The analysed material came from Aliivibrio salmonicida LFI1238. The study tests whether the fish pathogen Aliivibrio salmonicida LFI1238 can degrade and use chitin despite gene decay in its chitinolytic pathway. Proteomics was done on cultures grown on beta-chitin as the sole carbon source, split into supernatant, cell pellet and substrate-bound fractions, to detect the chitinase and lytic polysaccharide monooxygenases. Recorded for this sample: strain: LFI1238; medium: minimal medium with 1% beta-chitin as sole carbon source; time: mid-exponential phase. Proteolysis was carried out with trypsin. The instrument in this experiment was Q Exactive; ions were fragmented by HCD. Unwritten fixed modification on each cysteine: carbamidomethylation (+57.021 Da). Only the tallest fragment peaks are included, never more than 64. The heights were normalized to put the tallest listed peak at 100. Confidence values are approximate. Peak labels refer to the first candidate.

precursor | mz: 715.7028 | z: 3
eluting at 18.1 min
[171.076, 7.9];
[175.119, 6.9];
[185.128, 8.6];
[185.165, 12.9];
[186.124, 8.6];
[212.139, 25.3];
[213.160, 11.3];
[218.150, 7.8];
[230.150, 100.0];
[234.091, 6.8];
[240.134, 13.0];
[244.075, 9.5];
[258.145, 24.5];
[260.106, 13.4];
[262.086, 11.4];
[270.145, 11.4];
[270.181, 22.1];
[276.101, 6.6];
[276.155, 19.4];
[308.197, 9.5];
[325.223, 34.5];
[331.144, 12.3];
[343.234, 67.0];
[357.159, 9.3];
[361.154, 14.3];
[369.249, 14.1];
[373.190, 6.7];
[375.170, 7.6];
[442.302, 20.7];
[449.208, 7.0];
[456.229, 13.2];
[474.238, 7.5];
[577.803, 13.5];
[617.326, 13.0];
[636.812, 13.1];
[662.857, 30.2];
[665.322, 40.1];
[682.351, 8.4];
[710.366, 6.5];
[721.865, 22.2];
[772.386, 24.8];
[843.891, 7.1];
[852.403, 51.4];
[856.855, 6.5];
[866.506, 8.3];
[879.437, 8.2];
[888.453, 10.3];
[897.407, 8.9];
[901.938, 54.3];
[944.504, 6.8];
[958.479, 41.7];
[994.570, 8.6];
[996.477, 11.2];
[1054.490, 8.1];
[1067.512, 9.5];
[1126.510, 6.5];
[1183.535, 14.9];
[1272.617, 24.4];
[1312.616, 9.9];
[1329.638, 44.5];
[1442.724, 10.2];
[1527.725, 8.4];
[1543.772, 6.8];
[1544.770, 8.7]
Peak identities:
mz,ion
185.165,int. IV-CO
212.139,b2-H2O
213.160,int. IV
230.150,b2
234.091,int. CT-CO
244.075,int. CT-H2O
258.145,y2-H2O
260.106,int. VC
262.086,int. CT
270.145,int. PAT
276.155,y2
325.223,b3-H2O
343.234,b3
357.159,int. CTL-H2O
361.154,int. VCT
373.190,int. IVC
375.170,int. CTL
442.302,b4
474.238,int. IVCT
617.326,y5
636.812,y11²⁺
665.322,y12²⁺
721.865,y13²⁺
772.386,y14²⁺
843.891,y15-NH3²⁺
852.403,y15²⁺
888.453,y7
901.938,y16²⁺
958.479,y17²⁺
1272.617,y11
1312.616,y12-NH3
1329.638,y12
1442.724,y13
1543.772,y14
1544.770,y14+i
Likeliest peptide: TKIVCTLGPATDRDNNLEK
ID confidence: 99%
Other possibilities: -
Chemical formula: C89H153N27O32S
Mass error: -1.4 ppm
Bond coverage: 10 of 18
Source protein: Pyruvate kinase (pykA, B6ERK0)
Neutral mass: 2144.087 Da
Stretches of unproven order: T1-K2, P9-D12, R13-D14, N15-L17, E18-K19